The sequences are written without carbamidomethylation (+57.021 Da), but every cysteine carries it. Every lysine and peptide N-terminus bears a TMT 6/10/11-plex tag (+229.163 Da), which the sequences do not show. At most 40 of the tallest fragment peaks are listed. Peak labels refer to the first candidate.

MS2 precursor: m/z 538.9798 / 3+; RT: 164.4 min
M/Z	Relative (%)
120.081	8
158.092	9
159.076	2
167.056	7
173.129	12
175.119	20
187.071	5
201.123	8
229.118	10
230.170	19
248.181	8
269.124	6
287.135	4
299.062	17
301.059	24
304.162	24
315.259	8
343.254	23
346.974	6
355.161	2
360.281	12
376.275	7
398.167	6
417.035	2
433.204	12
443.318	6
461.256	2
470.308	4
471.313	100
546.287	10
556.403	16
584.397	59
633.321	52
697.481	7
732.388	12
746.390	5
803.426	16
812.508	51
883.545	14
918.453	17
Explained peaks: 175.119 y1 +R; 304.162 y2 +E; 433.204 y3 +E; 546.287 y4 +L; 633.321 y5 +S; 732.388 y6 +V; 803.426 y7 +A; 918.453 y8 +D; 343.254 b1 +L; 471.313 b2 +Q; 584.397 b3 +I; 697.481 b4 +L; 812.508 b5 +D; 883.545 b6 +A; 158.092 y1-NH3; 287.135 y2-NH3; 315.259 a1; 443.318 a2; 556.403 a3; 159.076 int DA-CO; 173.129 int SL-CO; 187.071 int DA; 201.123 int SL; 229.118 int LD; 230.170 tag ion
Possible peptides:
1) LQILDAVSLEER (confidence 0.99)
Mods: only the fixed ones
Elemental formula: C68[13C]4H124N17[15N]O23
Precursor mass error: -1.0 ppm
Backbone bonds with an ion: 11 of 11
Species: Homo sapiens
Neutral mass: 1613.918 Da
Residues whose order the peaks leave open: none

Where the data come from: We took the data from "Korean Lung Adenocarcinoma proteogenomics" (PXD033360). This sample is of Homo sapiens origin. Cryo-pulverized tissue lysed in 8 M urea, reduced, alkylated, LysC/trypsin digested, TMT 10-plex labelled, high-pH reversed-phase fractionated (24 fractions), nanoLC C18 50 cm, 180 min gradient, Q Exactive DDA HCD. Experimental condition: material: lung tissue; clinical group: never-smoker lung adenocarcinoma without EGFR or ALK alteration; extract: tryptic peptides, high-pH reversed-phase fraction, global proteome; fraction: 3. The sample was digested using trypsin. Tandem mass spectra were obtained on Q Exactive by means of HCD fragmentation.